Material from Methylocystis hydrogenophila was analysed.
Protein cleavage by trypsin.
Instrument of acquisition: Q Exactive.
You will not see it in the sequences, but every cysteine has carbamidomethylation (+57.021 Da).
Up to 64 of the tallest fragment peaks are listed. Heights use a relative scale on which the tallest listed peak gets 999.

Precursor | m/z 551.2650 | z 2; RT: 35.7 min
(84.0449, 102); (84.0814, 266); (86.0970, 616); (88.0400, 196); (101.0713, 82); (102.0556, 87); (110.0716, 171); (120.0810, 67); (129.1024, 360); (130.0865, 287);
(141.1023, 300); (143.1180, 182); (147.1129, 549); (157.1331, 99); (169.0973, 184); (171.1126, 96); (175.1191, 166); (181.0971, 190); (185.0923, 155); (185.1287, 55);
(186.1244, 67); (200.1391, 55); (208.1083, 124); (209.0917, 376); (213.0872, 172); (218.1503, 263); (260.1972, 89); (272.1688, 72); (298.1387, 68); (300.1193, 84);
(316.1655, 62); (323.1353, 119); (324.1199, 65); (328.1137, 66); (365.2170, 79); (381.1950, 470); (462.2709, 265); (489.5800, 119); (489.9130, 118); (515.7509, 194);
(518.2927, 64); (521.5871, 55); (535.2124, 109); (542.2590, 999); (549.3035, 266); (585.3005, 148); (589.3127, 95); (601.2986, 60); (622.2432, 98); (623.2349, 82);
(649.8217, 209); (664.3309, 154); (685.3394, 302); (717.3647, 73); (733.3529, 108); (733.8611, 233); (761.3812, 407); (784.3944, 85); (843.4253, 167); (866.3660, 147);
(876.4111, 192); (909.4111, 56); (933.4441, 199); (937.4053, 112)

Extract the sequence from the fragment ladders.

Precursor m/z = 551.2650, charge = 2+, neutral mass = 1100.515 Da.

Here is the y series, read from the C-terminus and starting from water plus a proton (19.018):
y1 147.1129: +128.0951 = K
y2 218.1503: +71.0374 = A
y3 365.2170: +147.0667 = F
y4 462.2709: +97.0539 = P
y5 549.3035: +87.0326 = S
y6 664.3309: +115.0274 = D
y7 761.3812: +97.0503 = P
y8 876.4111: +115.0299 = D
Gap between the last y ion and the whole peptide (MH+): 225.11 = a gap consistent with P + Q

Putting the steps together: <gap 225.11>DPDSPFAK. This is not a full sequence.

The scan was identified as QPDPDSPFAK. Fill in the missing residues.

QP accounts for the 225.11 gap (calc. 225.111).
Total: 1100.514 Da calculated, 1100.515 Da from the precursor.

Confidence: 0.99
Matched peaks: {"84.0449": "imm. Q-NH3", "84.0814": "imm. K-NH3", "88.0400": "imm. D", "101.0713": "a1", "120.0810": "imm. F", "129.1024": "y1-H2O", "130.0865": "y1-NH3", "147.1129": "y1", "185.0923": "SP internal", "200.1391": "y2-H2O", "208.1083": "b2-H2O", "209.0917": "b2-NH3", "213.0872": "PD internal", "218.1503": "y2", "300.1193": "PDS internal", "316.1655": "PFA internal", "323.1353": "b3-H2O", "324.1199": "b3-NH3", "328.1137": "DPD internal", "365.2170": "y3", "381.1950": "y7^2+", "462.2709": "y4", "535.2124": "b5-H2O", "542.2590": "prec-H2O^2+", "549.3035": "y5", "622.2432": "b6-H2O", "623.2349": "b6-NH3", "664.3309": "y6", "761.3812": "y7", "866.3660": "b8-H2O", "876.4111": "y8", "937.4053": "b9-H2O"}